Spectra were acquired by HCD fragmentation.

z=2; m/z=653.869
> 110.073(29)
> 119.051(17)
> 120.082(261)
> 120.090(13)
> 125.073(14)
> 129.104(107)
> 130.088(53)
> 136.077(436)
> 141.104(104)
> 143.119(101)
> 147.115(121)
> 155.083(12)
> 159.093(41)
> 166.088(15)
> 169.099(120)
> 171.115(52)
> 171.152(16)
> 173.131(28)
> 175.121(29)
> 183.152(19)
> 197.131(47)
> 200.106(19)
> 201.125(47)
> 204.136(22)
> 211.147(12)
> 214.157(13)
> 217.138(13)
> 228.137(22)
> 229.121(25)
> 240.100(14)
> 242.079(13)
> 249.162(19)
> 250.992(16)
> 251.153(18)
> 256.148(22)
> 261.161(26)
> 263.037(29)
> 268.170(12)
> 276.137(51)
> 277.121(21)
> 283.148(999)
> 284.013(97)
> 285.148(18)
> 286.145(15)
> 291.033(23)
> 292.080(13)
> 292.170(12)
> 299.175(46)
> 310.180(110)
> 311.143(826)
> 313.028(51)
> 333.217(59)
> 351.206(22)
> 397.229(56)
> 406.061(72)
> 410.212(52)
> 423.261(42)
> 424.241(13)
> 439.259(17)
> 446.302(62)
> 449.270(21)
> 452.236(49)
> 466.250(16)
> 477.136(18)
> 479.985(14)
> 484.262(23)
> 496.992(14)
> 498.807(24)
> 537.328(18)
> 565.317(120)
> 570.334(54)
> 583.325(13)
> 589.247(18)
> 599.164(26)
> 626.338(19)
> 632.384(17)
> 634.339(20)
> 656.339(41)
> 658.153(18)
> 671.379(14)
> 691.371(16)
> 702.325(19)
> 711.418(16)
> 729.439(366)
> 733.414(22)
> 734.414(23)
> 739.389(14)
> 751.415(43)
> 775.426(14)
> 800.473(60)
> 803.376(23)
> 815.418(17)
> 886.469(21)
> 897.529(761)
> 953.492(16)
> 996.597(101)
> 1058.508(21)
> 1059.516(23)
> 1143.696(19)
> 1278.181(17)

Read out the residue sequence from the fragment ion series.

A neutral mass of 1305.723 Da follows from the precursor at m/z 653.869 with charge 2+.

Reading the y ions from the C-terminus, with water plus a proton (19.018) as the start:
y1 147.115: +128.097 = K
y3 333.217: +186.102 = a gap that could be S + V
y4 446.302: +113.085 = L/I
y5 632.384: +186.082 = W
y6 729.439: +97.055 = P
y7 800.473: +71.034 = A
y8 897.529: +97.056 = P
y9 996.597: +99.068 = V
From the final y ion to the full peptide (MH+): 310.13 = a gap that could be F + Y

b ladder as read from the N-terminus, with a proton (1.007) as the base:
b2 311.143: +310.136 = a gap that could be F + Y
b3 410.212: +99.069 = V

Result: [310.136]VPAPWL[186.102]K, incomplete where a mass is shown. L stands for leucine or isoleucine, which have the same mass.

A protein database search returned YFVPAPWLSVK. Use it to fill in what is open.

The gap of 310.136 is YF, calculated 310.132.
The gap of 186.102 is SV, calculated 186.100.
Total: 1305.712 Da calculated, 1305.723 Da from the precursor.

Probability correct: 99%
Matched peaks: 283.148 a2, 311.143 b2, 897.529 y8, 136.077 Y immonium, 729.439 y6, 120.082 F immonium, 147.115 y1, 565.317 internal-PAPWL, 169.099 internal-PA, 129.104 y1-H2O, 141.104 internal-PA-CO, 996.597 y9, 446.302 y4, 800.473 y7, 333.217 y3, 397.229 internal-PWL, 130.088 y1-NH3, 410.212 b3, 452.236 internal-PAPW, 201.125 internal-LS, 197.131 internal-VP, 159.093 W immonium, 173.131 internal-LS-CO, 498.807 y9 2+, 484.262 internal-PWLS, 449.270 y8 2+, 632.384 y5, 268.170 internal-VPA